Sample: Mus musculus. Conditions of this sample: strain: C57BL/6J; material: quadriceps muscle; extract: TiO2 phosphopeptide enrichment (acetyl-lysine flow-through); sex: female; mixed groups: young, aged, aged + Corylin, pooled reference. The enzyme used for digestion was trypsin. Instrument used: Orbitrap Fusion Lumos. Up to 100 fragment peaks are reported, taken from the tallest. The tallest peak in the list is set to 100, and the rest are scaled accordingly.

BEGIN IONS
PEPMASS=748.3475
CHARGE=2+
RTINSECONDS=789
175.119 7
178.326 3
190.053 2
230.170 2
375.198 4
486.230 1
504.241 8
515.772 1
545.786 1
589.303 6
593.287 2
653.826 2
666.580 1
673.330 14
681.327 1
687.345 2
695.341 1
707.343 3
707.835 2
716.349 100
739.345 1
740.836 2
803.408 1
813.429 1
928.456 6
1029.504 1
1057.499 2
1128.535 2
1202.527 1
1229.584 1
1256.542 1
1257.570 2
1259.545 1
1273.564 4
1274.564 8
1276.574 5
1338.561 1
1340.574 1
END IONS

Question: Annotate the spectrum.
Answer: 175.119 -> y1 +R | 375.198 -> y3 +AE | 504.241 -> y4 +E | 545.786 -> y7²⁺ +NK[+229.1629]D | 589.303 -> y8²⁺ +S | 653.826 -> y9²⁺ +E | 190.053 -> b1 +[+42.0106]-M[+15.9949] | 486.230 -> y4-H2O | 813.429 -> b5-CH4SO | 928.456 -> b6-CH4SO | 1057.499 -> b7-CH4SO | 1128.535 -> b8-CH4SO | 1257.570 -> b9-CH4SO | 716.349 -> prec-CH4SO²⁺ | 739.345 -> prec-H2O²⁺ | 230.170 -> whole tag

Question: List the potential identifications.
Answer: [+42.0106]-M[+15.9949]ESNK[+229.1629]DEAER (prob. 99%)